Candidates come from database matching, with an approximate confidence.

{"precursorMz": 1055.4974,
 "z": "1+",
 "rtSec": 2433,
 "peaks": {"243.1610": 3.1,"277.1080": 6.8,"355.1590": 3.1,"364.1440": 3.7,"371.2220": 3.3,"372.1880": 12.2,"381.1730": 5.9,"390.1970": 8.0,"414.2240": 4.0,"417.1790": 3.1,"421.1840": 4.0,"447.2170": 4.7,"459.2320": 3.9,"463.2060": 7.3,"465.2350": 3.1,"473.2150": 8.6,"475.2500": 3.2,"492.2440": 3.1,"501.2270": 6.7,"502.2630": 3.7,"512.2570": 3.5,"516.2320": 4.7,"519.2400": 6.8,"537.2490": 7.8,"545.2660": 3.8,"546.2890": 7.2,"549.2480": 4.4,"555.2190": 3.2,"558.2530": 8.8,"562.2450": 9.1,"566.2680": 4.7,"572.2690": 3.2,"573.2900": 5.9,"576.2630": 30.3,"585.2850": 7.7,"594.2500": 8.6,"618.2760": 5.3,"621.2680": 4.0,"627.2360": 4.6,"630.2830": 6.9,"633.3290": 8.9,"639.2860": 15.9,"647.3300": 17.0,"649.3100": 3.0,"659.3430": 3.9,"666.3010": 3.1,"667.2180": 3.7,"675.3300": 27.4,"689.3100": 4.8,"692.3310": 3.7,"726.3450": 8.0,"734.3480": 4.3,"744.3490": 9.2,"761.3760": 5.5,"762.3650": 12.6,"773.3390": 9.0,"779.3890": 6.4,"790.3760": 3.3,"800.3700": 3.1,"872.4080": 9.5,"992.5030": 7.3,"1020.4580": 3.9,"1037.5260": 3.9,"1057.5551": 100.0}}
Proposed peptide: EFIEGVSQF (99%)
Molecular formula: C49H70N10O16; Monoisotopic mass: 1054.4971 Da; Error: -6.6 ppm; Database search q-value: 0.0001; From protein: Calcineurin subunit B type 1 (PPP3R1, P63098); Species: Homo sapiens; Observed mass: 1054.490 Da; Stretches of unproven order: E1-F2, Q8-F9
Interpreted peaks: 381.1730 [y3+] | 537.2490 [y5+] | 666.3010 [y6+] | 779.3890 [y7+] | 277.1080 [b2+] | 390.1970 [b3+] | 519.2400 [b4+] | 576.2630 [b5+] | 675.3300 [b6+] | 762.3650 [b7+] | 463.2060 [y4-NH3+] | 761.3760 [y7-H2O+] | 501.2270 [b4-H2O+] | 558.2530 [b5-H2O+] | 744.3490 [b7-H2O+] | 872.4080 [b8-H2O+] | 647.3300 [a6+] | 372.1880 [internal-GVSQ] | 447.2170 [internal-FIEG]

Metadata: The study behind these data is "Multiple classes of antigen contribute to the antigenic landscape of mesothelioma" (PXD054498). The biological material was derived from Homo sapiens. Sample conditions: material: pleural effusion cells; clinical group: epithelioid malignant pleural mesothelioma; extract: HLA class I peptides (W6/32 immunoprecipitation). A protease was not used on the sample before the peptides were measured. What were the spectra measured on? Bruker Daltonics timsTOF series.